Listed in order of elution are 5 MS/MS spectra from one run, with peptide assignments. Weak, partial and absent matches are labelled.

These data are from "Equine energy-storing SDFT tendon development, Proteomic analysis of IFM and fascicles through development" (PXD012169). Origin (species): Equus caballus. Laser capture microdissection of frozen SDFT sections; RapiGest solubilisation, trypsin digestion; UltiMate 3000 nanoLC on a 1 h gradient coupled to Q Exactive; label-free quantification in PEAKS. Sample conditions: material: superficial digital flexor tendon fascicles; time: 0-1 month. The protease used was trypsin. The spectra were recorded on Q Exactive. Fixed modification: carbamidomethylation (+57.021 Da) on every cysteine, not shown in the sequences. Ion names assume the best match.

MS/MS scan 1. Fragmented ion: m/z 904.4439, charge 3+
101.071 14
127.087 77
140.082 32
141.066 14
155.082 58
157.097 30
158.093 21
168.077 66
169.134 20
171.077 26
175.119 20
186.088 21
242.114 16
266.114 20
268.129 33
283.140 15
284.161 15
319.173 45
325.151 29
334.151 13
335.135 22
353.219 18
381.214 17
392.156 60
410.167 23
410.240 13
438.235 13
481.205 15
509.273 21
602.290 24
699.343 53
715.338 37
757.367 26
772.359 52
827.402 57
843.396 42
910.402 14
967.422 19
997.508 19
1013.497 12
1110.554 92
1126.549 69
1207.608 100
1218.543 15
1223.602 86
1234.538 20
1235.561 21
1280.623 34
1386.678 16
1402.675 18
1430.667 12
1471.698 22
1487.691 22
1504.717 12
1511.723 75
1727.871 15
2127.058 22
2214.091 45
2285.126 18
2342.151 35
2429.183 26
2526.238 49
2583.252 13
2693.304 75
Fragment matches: {"175.119": "y1 +R", "319.173": "y3 +SG", "602.290": "y6 +PGE", "715.338": "y7 +P(+15.99)", "772.359": "y8 +G", "843.396": "y9 +A", "1013.497": "y11 +GL", "1126.549": "y12 +P(+15.99)", "1223.602": "y13 +P", "1280.623": "y14 +G", "1727.871": "y19", "2127.058": "y23", "2214.091": "y24 +S", "2285.126": "y25 +A", "2342.151": "y26 +G", "2429.183": "y27 +S", "2526.238": "y28 +P", "2583.252": "y29 +G", "186.088": "b2 +QG", "283.140": "b3 +P", "168.077": "b2-H2O", "266.114": "b3-NH3", "410.167": "b5-NH3", "481.205": "b6-NH3", "910.402": "b10-NH3", "967.422": "b11-NH3", "1218.543": "b14-NH3", "1471.698": "b17-NH3", "101.071": "a1", "158.093": "a2", "127.087": "internal-GP-CO", "155.082": "internal-GP", "157.097": "internal-VG", "171.077": "internal-P(+15.99)G", "242.114": "internal-GPS", "268.129": "internal-GPP(+15.99)", "284.161": "internal-P(+15.99)GL", "325.151": "internal-GPP(+15.99)G", "381.214": "internal-PP(+15.99)GL", "509.273": "internal-PP(+15.99)GLAG"}
Candidate peptides:
1) QGPSGASGERGPPGPVGPP(+15.99)GLAGP(+15.99)PGESGR | 20%
2) QGPSGASGERGPP(+15.99)GPVGPPGLAGP(+15.99)PGESGR | 15%
3) QGPSGASGERGPPGPVGPP(+15.99)GLAGPP(+15.99)GESGR | 15%
4) QGPSGASGERGPP(+15.99)GPVGPPGLAGPP(+15.99)GESGR | 10%

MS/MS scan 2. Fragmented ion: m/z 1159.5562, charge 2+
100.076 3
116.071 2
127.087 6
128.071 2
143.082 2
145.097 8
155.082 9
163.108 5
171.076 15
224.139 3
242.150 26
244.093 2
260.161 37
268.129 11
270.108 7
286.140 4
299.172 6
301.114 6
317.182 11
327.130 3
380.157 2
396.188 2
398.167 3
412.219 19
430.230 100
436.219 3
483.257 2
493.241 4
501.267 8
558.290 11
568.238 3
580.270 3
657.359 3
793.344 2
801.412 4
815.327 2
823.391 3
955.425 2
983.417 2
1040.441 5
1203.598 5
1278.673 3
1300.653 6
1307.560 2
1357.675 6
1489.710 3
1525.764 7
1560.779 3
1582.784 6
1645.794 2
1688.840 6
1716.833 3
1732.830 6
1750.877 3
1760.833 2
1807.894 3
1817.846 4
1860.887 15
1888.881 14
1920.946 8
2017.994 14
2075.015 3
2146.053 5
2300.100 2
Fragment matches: {"260.161": "y2 +P(+15.99)K", "317.182": "y3 +G", "430.230": "y4 +P(+15.99)", "580.270": "y12++", "1807.894": "y19", "1888.881": "b21", "242.150": "y2-H2O", "299.172": "y3-H2O", "412.219": "y4-H2O", "1860.887": "a21", "268.129": "internal-GPP(+15.99)", "286.140": "internal-VGE", "301.114": "internal-GEN"}
Candidate peptides:
1) AGMPGPP(+15.99)GPVGPKGENGSVGEP(+15.99)GP(+15.99)K | 35%

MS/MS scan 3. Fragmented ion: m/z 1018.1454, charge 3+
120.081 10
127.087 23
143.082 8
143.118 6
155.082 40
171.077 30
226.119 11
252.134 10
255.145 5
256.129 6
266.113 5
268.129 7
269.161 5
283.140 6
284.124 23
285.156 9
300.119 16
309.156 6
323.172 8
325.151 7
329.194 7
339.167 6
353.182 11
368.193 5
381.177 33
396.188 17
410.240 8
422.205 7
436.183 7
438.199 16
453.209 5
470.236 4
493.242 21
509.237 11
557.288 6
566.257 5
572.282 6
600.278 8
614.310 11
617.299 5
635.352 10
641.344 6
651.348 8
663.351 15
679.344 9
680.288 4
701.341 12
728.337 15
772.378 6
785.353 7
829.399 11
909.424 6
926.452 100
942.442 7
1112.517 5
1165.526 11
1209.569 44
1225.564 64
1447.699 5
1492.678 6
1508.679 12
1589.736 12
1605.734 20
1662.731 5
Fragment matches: {"329.194": "y3 +GPR", "557.288": "y5 +PM", "614.310": "y6 +G", "701.341": "y7 +S", "772.378": "y8 +A", "829.399": "y9 +G", "926.452": "y10 +P", "1112.517": "y12 +GE", "1225.564": "y13 +P(+15.99)", "1508.679": "y16 +PGE", "1605.734": "y17 +P", "663.351": "b8", "1447.699": "b16", "255.145": "y2-NH3", "909.424": "y10-NH3", "323.172": "b4-H2O", "143.118": "a2", "635.352": "a8", "226.119": "internal-PGA", "252.134": "internal-GPP", "266.113": "internal-PGE-H2O", "268.129": "internal-P(+15.99)GP", "283.140": "internal-GPQ", "284.124": "internal-PGE", "300.119": "internal-GEP(+15.99)", "309.156": "internal-GPPG", "339.167": "internal-PGAP(+15.99)", "381.177": "internal-PPGE", "396.188": "internal-P(+15.99)GPQ", "422.205": "internal-P(+15.99)GPPG", "453.209": "internal-P(+15.99)GPQG", "493.242": "internal-P(+15.99)GPPGA", "600.278": "internal-P(+15.99)GPQGF", "120.081": "Imm-F"}
Candidate peptides:
1) GLP(+15.99)GPPGAP(+15.99)GPQGFQGPPGEP(+15.99)GEPGASGPMGPR | 15%
2) GLP(+15.99)GPP(+15.99)GAPGPQGFQGPP(+15.99)GEPGEPGASGPMGPR | 5%
3) GLP(+15.99)GPP(+15.99)GAPGPQGFQGPPGEP(+15.99)GEPGASGPMGPR | 5%

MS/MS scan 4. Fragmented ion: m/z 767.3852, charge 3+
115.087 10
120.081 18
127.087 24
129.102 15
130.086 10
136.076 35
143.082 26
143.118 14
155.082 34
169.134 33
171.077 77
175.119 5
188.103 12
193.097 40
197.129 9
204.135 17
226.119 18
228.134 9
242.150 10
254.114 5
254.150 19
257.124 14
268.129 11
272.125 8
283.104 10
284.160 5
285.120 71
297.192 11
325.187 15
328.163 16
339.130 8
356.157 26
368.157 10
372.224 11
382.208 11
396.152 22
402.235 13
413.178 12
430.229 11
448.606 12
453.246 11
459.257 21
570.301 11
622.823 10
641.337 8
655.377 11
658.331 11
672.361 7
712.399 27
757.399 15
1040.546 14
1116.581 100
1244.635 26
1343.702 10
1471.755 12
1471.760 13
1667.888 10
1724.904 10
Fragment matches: {"204.135": "y2 +GK", "402.235": "y4 +PT", "459.257": "y5 +G", "655.377": "y7 +PV", "712.399": "y8 +G", "1116.581": "y12", "1244.635": "y14 +GA", "622.823": "y14++", "1343.702": "y15 +V", "672.361": "y15++", "1471.760": "y17 +GA", "1667.888": "y19 +PV", "1724.904": "y20 +G", "129.102": "y1-H2O", "130.086": "y1-NH3", "193.097": "a2", "226.119": "internal-AGP", "228.134": "internal-VGA", "254.150": "internal-GPV", "268.129": "internal-P(+15.99)GP", "285.120": "internal-P(+15.99)GN", "325.187": "internal-AGPV", "356.157": "internal-P(+15.99)GNA", "413.178": "internal-P(+15.99)GNAG", "136.076": "Imm-Y"}
Candidate peptides:
1) GYP(+15.99)GNAGPVGAVGAP(+15.99)GPHGPVGPTGK | 35%

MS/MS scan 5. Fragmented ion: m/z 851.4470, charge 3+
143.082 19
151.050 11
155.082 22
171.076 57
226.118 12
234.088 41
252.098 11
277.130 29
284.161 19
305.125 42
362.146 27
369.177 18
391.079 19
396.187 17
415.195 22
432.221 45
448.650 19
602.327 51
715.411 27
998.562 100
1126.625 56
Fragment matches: {"602.327": "y6", "715.411": "y7 +P(+15.99)", "998.562": "y10 +P(+15.99)GL", "155.082": "b2 +GP", "1126.625": "y24-H2O++", "284.161": "internal-GLP(+15.99)"}
Candidate peptides:
1) GPQGQPGLP(+15.99)GLPGPMGPP(+15.99)GLP(+15.99)GLDGLK | 10%
2) GPQGQPGLPGLP(+15.99)GPMGPP(+15.99)GLP(+15.99)GLDGLK | 10%
3) GPQGQP(+15.99)GLPGLPGPMGPP(+15.99)GLP(+15.99)GLDGLK | 10%